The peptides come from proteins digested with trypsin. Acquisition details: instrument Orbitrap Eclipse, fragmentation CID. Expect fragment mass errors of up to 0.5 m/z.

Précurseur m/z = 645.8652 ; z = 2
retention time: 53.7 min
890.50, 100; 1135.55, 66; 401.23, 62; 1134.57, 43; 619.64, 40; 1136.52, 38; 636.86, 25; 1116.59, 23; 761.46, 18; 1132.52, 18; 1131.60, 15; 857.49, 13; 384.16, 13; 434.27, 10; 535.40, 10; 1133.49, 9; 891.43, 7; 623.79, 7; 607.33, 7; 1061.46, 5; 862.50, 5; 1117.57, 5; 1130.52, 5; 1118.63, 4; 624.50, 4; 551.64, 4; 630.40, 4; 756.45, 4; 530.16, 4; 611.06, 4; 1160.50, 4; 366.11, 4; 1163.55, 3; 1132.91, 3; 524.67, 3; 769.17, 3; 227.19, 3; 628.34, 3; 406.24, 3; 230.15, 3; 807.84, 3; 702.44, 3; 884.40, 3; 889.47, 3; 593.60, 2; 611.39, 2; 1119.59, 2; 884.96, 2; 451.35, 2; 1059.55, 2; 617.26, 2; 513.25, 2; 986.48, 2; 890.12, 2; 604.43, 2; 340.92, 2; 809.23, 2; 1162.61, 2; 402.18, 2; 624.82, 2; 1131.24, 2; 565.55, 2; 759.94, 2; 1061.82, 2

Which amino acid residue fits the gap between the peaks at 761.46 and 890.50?
Spacing 129.04 -> glutamate (E), residue mass 129.04.

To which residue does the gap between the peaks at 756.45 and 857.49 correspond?
Observed 101.04, residue mass 101.05, matched to threonine (T).

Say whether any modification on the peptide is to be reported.
Yes, specifically a TMTpro tag on the N-terminus.

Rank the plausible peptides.
(+304.21)-ETLIEPER (0.99)

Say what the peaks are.
y3-NH3 = 384.16, y3 = 401.23, y3 isotope = 402.18, a1 = 406.24, b1 = 434.27, y4-NH3 = 513.25, b2 = 535.40, b3-H2O = 630.40, precursor-H2O^2+ = 636.86, y6 = 756.45, b4 = 761.46, y7 = 857.49, a5 = 862.50, b5 = 890.50, b5 isotope = 891.43, b7 = 1116.59, b7 isotope = 1117.57

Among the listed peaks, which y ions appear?
y3, y6 and y7.

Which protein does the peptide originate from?
Transcriptional regulator, TetR family (KY5_7022, A0A291QJP5), residues 122 to 129.

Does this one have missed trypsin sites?
It has none.